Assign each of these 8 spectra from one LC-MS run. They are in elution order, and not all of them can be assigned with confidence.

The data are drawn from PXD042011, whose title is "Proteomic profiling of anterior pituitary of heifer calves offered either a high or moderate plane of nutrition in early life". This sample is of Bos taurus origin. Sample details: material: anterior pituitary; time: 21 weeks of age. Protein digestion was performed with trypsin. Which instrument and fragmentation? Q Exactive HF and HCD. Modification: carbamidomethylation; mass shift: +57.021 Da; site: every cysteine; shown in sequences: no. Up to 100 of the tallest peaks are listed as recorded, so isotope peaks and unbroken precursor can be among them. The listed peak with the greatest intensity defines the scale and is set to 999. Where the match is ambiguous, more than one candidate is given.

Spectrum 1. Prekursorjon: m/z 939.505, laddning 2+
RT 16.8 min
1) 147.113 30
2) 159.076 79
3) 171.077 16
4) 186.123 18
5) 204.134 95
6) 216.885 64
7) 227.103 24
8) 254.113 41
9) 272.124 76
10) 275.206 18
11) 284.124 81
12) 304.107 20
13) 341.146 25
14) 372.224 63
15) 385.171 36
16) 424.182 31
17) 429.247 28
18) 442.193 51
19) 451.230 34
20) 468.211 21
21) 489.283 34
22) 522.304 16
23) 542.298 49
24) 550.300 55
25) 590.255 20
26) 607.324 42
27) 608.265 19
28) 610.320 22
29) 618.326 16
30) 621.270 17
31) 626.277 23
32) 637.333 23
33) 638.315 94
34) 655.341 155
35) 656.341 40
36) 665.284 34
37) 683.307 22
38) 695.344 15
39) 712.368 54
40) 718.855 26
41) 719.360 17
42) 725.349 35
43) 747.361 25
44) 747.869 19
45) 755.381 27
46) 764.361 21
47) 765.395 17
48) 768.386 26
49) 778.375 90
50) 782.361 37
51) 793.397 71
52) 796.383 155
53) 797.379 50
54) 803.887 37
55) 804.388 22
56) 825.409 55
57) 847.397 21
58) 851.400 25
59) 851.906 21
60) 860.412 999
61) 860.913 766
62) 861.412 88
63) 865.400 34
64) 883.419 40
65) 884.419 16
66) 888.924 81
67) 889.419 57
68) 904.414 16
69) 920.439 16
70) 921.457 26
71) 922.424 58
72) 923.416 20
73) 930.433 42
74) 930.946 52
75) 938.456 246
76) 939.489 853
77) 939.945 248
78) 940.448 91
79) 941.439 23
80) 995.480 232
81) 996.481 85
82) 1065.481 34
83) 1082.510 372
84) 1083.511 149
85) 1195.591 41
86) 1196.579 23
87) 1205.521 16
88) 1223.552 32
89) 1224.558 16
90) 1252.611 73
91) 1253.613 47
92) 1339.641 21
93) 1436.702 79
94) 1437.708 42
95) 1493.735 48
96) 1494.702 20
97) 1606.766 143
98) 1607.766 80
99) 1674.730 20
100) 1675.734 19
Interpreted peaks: nothing assigned
Proposed peptide: no peptide assigned

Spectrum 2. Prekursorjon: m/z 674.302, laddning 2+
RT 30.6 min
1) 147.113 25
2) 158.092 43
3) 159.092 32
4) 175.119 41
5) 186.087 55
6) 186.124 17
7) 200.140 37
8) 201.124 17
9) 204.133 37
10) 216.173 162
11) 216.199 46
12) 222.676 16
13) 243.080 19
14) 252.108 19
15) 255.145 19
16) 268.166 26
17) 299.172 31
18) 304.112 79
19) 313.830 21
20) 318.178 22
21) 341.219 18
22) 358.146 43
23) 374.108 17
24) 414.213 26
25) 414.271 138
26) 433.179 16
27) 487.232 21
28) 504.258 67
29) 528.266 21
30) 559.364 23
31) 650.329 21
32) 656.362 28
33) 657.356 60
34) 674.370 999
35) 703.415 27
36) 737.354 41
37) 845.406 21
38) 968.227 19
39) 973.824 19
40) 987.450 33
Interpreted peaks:
175.12	y1
650.33	y6
737.35	y7
987.45	y9
201.12	b2
158.09	y1-NH3
255.15	y2-NH3
Proposed peptide: LSCSYSGFSSPR, fairly high

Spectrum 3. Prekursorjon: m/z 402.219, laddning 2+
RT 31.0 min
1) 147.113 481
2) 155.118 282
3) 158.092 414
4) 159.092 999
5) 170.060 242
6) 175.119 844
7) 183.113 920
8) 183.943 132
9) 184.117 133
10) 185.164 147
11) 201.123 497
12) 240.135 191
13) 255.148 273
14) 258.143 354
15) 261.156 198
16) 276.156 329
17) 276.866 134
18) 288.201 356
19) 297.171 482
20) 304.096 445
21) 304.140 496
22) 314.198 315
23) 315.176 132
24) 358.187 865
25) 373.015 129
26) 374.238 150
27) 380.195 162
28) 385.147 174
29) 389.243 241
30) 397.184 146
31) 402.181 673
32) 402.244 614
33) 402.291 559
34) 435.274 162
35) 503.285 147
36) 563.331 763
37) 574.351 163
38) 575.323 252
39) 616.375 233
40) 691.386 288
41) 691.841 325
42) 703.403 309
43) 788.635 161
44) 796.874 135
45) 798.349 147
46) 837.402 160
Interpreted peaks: nothing assigned
Proposed peptide: no reliable match

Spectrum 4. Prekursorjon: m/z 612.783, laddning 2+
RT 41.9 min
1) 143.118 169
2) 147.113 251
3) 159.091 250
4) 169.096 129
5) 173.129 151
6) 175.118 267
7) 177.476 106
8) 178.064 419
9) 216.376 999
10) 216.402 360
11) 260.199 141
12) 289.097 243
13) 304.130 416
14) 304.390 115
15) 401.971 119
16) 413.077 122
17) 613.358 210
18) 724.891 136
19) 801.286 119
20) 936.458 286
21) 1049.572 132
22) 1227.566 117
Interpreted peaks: nothing assigned
Proposed peptide: unassigned

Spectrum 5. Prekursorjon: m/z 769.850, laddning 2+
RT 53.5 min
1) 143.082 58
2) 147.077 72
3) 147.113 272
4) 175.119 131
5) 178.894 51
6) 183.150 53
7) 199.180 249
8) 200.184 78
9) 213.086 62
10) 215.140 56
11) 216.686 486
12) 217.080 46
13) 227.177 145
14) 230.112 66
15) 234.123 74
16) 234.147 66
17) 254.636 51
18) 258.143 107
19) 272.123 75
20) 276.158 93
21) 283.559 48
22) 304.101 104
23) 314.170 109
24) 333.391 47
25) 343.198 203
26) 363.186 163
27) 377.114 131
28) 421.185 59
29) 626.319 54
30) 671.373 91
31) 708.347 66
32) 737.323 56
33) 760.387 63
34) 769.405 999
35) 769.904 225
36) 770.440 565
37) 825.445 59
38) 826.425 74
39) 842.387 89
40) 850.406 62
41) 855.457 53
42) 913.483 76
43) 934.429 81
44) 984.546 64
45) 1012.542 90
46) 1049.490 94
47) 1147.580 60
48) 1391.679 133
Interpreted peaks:
175.12	y1
737.32	y7
850.41	y8
377.11	b3
Proposed peptide: CSEIAQLTEGMSGR, medium

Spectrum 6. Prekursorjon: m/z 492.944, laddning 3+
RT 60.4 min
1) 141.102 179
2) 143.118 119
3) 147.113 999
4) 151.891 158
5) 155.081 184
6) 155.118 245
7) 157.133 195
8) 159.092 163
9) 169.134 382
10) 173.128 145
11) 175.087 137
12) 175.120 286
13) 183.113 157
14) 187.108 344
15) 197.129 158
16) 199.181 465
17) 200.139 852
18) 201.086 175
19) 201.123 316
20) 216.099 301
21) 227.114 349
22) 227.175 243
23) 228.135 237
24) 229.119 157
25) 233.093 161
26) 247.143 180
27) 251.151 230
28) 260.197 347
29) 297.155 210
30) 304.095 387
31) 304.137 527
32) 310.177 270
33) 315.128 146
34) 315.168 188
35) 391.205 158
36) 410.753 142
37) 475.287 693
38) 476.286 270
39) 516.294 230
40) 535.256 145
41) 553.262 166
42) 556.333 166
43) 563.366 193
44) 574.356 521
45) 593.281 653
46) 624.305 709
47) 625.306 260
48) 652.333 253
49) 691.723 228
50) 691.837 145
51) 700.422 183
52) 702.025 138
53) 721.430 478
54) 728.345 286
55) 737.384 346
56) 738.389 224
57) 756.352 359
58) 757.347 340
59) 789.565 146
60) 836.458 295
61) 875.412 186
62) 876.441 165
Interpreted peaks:
147.11	y1
563.37	y4
721.43	y6
836.46	y7
228.14	b2
200.14	a2
Proposed peptide: NLATQLDSAFIRK, medium

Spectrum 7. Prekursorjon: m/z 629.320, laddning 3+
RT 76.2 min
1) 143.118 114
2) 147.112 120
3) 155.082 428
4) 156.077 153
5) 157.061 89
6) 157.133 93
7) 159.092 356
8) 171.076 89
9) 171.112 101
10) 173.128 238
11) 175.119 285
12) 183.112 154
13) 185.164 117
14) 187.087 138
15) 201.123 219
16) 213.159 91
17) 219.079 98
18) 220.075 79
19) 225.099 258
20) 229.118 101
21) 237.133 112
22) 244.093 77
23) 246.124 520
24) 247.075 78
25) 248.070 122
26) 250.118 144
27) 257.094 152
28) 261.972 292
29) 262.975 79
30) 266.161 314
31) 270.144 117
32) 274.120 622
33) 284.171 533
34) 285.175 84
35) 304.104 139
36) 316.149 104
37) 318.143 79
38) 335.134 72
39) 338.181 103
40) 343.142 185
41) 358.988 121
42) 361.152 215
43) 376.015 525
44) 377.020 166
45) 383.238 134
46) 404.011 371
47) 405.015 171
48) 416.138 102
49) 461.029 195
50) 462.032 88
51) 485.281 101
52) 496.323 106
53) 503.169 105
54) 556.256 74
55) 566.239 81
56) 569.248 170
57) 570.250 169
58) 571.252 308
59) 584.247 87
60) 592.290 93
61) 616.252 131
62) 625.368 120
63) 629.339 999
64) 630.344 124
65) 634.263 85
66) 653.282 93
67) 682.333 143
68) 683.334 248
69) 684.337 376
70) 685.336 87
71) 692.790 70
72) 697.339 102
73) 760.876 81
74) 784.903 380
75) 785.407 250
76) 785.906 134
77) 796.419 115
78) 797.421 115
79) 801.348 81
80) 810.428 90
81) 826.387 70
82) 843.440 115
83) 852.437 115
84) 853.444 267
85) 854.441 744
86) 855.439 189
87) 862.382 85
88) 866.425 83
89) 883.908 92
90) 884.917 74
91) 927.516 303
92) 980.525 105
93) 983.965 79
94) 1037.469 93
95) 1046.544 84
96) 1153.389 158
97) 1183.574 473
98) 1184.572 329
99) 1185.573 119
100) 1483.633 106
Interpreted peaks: nothing assigned
Proposed peptide: none found

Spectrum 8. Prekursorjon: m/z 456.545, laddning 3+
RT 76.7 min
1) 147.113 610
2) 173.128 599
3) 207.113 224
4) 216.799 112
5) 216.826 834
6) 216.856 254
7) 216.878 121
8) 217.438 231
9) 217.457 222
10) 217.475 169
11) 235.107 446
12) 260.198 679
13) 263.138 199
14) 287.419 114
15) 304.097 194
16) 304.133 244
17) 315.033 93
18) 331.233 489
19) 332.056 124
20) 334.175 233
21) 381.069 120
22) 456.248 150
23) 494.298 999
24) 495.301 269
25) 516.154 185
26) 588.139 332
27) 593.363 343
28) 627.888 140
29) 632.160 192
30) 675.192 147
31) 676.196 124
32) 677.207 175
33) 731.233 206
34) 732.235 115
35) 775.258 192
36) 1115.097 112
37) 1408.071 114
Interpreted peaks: nothing assigned
Proposed peptide: no peptide assigned